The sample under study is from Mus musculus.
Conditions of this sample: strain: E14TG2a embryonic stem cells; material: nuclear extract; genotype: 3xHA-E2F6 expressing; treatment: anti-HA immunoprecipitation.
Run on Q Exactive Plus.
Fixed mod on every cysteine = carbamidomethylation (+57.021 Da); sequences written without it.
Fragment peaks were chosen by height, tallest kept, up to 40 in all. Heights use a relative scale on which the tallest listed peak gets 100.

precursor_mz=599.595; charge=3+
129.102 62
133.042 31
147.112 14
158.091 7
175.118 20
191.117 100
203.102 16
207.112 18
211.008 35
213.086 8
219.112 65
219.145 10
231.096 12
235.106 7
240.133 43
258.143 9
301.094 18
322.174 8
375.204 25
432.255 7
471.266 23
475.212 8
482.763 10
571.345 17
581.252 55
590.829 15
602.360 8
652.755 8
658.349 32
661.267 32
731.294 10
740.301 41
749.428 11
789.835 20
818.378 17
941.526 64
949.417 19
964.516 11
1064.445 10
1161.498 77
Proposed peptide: AFVGTCPDMCPEKER, 99%
Chemical formula: C74H117N21O25S3
Explained intensity: 64%
Cleavages seen: 11 of 14
Explained peaks: 133.042 is immonium C(cam); 158.091 is y1-NH3; 175.118 is y1; 191.117 is a2; 213.086 is internal PD; 219.112 is b2; 240.133 is internal EK-H2O; 258.143 is internal EK; 375.204 is b4; 432.255 is y3; 475.212 is y7²⁺; 581.252 is y9²⁺; 652.755 is y10-NH3²⁺; 658.349 is y5; 661.267 is y10²⁺; 731.294 is y12-H2O²⁺; 740.301 is y12²⁺; 789.835 is y13²⁺; 818.378 is y6; 949.417 is y7; 1064.445 is y8; 1161.498 is y9